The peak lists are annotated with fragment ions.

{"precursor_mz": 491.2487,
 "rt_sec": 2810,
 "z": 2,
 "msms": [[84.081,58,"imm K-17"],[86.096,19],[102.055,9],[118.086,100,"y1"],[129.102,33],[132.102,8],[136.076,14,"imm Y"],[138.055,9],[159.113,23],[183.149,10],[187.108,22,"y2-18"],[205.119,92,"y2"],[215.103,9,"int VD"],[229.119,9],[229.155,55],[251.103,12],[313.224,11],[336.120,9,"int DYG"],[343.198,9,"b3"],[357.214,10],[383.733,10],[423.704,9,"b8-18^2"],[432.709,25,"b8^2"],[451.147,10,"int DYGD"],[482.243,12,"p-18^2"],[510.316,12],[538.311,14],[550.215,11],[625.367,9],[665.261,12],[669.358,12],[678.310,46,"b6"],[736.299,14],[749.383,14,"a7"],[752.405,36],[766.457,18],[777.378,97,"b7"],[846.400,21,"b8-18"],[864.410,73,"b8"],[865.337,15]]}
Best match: KVDYGDVSV
Match confidence: very strong
Mods: none
Backbone bonds with an ion: 4 of 8
Protein's organism: Homo sapiens
Precursor neutral mass: 980.483 Da
Order not shown by the fragments: K1-D3, Y4-D6
Likely co-fragmented peptide: KIAPNTPQL, 2+, precursor 491.29. Ions: y1 132.102, b3 313.224, y3 357.214, b6 625.367, y6 669.358

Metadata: Source species: Homo sapiens. Sample conditions: run type: fraction series; strain: SK-N-MC expressing HLA-A*02:01; material: cells; health: Ewing sarcoma; treatment: interferon gamma; dose: 100 IU/mL; time: 24 h; extract: HLA class I peptides (bb7.2 immunoprecipitation); fraction: 5. Protease digestion: not performed. For these measurements the instrument was Orbitrap Fusion and fragmentation was done by HCD.